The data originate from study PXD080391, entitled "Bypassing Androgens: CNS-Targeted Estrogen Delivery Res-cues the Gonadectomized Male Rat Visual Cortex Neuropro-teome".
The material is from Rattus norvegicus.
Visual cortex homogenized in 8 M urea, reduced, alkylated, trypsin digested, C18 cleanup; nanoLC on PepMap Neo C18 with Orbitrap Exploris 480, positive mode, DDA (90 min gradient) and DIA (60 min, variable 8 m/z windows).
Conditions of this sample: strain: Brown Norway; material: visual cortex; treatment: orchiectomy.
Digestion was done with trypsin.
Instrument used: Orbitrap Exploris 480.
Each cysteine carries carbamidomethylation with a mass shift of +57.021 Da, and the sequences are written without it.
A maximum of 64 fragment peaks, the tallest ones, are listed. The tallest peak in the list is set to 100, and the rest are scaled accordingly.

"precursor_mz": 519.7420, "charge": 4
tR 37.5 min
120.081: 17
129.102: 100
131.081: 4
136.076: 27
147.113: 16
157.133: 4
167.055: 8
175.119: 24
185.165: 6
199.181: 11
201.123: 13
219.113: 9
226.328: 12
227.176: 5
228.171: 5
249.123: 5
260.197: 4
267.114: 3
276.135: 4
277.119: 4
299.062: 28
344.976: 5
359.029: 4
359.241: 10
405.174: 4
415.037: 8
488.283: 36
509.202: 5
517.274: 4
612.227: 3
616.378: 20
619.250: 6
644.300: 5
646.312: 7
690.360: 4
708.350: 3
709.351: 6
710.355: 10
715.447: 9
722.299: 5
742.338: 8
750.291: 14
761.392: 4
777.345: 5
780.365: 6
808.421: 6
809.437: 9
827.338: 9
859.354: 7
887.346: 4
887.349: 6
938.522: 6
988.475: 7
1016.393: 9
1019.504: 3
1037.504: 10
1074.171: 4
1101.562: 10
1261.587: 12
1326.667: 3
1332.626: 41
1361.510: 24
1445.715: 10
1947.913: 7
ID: MRDDTMHETEDVKEAIR - 99%
Modified residues: none | Mass error: -1.1 ppm | Bond coverage: 9 of 16 | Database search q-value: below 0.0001 | Neutral mass: 2074.939 Da | Stretches of unproven order: M1-T5, T9-D11, A15-I16
Annotation: 175.119 (y1+) | 359.241 (y3+) | 488.283 (y4+) | 616.378 (y5+) | 619.250 (b5+) | 715.447 (y6+) | 722.299 (a6+) | 750.291 (b6+) | 859.354 (b14++) | 887.349 (b7+) | 1016.393 (b8+) | 1326.667 (y11+) | 1361.510 (b11+)
Further peaks fit a co-eluting peptide: LLACIASRPGQCGR, charge 3, m/z 520.27; its peaks: 227.176 (b2+) | 988.475 (y9+) | 1101.562 (y10+) | 1261.587 (y11+) | 1332.626 (y12+) | 1445.715 (y13+)